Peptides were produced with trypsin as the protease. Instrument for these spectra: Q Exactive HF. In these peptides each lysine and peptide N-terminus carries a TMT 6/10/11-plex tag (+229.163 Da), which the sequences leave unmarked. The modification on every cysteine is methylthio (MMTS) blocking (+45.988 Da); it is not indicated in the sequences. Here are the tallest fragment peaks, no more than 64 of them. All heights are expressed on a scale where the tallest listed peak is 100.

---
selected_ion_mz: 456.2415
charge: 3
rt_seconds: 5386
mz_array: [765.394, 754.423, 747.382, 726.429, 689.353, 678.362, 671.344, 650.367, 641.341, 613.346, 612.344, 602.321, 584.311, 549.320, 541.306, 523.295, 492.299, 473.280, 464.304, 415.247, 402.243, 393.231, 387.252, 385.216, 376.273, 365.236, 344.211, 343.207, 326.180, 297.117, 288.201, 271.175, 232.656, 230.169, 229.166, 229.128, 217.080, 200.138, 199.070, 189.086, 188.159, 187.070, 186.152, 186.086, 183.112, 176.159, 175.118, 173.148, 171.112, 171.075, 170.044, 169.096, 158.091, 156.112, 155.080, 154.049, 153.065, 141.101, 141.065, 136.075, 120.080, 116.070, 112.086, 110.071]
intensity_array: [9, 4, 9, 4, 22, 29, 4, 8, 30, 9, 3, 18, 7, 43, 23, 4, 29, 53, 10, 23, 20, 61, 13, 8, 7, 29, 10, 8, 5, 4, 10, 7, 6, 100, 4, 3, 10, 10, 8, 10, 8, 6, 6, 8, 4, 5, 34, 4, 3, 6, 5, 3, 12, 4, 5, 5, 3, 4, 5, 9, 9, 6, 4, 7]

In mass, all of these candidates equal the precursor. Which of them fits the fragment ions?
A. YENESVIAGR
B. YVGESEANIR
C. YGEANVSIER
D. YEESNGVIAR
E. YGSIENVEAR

The answer is YVGESEANIR, option B. Matches (b and y ions) = 2 for A, 11 for B, 2 for C, 2 for D and 3 for E.

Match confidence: very strong, 99%
Peak labels: y1 +R at 175.118; y2 +I at 288.201; y3 +N at 402.243; y4 +A at 473.280; y5 +E at 602.321; y6 +S at 689.353; b1 +Y at 393.231; b2 +V at 492.299; b3 +G at 549.320; b4 +E at 678.362; b5 +S at 765.394; y1-NH3 at 158.091; y2-NH3 at 271.175; y3-NH3 at 385.216; y5-H2O at 584.311; y6-H2O at 671.344; b5-H2O at 747.382; a1 at 365.236; a2 at 464.304; a4 at 650.367; internal AN at 186.086; internal GE at 187.070; internal ES-CO at 189.086; internal ES-H2O at 199.070; internal ES at 217.080; Imm-R-NH3 at 112.086; Imm-Y at 136.075; intact tag at 230.169